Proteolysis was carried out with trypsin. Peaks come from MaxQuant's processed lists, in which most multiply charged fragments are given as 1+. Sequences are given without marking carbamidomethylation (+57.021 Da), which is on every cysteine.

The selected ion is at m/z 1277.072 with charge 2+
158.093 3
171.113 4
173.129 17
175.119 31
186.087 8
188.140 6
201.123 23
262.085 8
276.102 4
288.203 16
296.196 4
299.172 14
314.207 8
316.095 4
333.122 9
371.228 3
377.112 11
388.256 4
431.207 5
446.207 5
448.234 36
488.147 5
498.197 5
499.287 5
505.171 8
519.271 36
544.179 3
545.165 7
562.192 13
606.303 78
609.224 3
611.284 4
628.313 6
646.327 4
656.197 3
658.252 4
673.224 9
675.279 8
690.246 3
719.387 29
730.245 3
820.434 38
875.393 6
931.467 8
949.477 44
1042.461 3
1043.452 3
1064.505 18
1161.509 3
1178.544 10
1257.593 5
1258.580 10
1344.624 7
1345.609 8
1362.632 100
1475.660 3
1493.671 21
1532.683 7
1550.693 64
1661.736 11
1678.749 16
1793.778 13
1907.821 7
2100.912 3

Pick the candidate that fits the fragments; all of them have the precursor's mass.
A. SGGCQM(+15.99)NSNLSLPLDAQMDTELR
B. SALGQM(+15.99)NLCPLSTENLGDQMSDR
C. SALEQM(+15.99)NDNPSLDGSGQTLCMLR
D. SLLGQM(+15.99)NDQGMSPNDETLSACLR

The answer is D. Per candidate, the matched b and y ions number 4 for A, 1 for B, 2 for C and 22 for D.

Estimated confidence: secure, 99%
Ions assigned:
| m/z | ion |
|---|---|
| 158.09 | y1-NH3 |
| 171.11 | internal LG |
| 173.13 | a2 |
| 175.12 | y1 |
| 186.09 | internal GQ |
| 201.12 | b2 |
| 262.09 | internal M(+15.99)N |
| 276.10 | internal QM(+15.99) |
| 288.20 | y2 |
| 296.20 | b3-H2O |
| 299.17 | internal LGQ |
| 314.21 | b3 |
| 333.12 | internal GQM(+15.99) |
| 371.23 | b4 |
| 377.11 | internal M(+15.99)ND |
| 431.21 | y3-NH3 |
| 446.21 | internal LGQM(+15.99) |
| 448.23 | y3 |
| 499.29 | b5 |
| 505.17 | internal QM(+15.99)ND |
| 519.27 | y4 |
| 606.30 | y5 |
| 628.31 | b6-H2O |
| 646.33 | b6 |
| 719.39 | y6 |
| 820.43 | y7 |
| 875.39 | b8 |
| 931.47 | y8-H2O |
| 949.48 | y8 |
| 1042.46 | b10-H2O |
| 1043.45 | b10-NH3 |
| 1064.51 | y9 |
| 1178.54 | y10 |
| 1257.59 | y11-H2O |
| 1258.58 | y11-NH3 |
| 1344.62 | y12-H2O |
| 1345.61 | y12-NH3 |
| 1362.63 | y12 |
| 1475.66 | y13-H2O |
| 1493.67 | y13 |
| 1532.68 | y14-H2O |
| 1550.69 | y14 |
| 1661.74 | y15-NH3 |
| 1678.75 | y15 |
| 1793.78 | y16 |
| 1907.82 | y17 |